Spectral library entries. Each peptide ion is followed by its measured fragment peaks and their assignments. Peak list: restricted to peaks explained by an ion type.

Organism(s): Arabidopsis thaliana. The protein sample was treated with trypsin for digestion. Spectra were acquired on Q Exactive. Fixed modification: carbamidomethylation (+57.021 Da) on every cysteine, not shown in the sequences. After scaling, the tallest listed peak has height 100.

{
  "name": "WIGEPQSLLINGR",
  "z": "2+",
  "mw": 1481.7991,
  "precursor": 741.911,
  "peaks": [[499.296,9,"y9²⁺"],[572.360,6,"y5"],[685.440,3,"y6"],[772.472,10,"y7"],[900.530,4,"y8"],[980.549,3,"y9-NH3"],[997.584,100,"y9"],[1126.628,5,"y10"],[1165.637,4,"y11-H2O"],[1183.648,97,"y11"],[1296.736,9,"y12"]]
}
Match confidence: secure

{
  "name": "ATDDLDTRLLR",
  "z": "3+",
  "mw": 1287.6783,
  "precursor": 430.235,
  "peaks": [[329.726,66,"y5²⁺"],[443.781,41,"y7²⁺"],[501.289,42,"y8²⁺"],[558.806,100,"y9²⁺"],[609.325,62,"y10²⁺"],[641.414,6,"y5-NH3"],[756.436,7,"y6-NH3"]]
}
Match confidence: secure

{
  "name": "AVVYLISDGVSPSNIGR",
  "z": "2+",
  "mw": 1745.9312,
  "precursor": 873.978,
  "peaks": [[433.244,13,"b4"],[546.333,22,"b5"],[643.354,16,"y6"],[730.380,38,"y7"],[829.465,7,"y8"],[886.487,39,"y9"],[1001.498,34,"y10"],[1088.536,100,"y11"],[1201.625,76,"b12"],[1314.710,44,"y13"],[1477.785,11,"y14"]]
}
Match confidence: secure

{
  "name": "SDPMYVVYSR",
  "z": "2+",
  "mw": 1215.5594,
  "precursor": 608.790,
  "peaks": [[392.167,12,"internal PMY"],[507.760,32,"y8²⁺"],[524.289,31,"y4"],[623.355,44,"y5"],[786.427,100,"y6"],[917.458,47,"y7"],[1014.511,34,"y8"]]
}
Match confidence: secure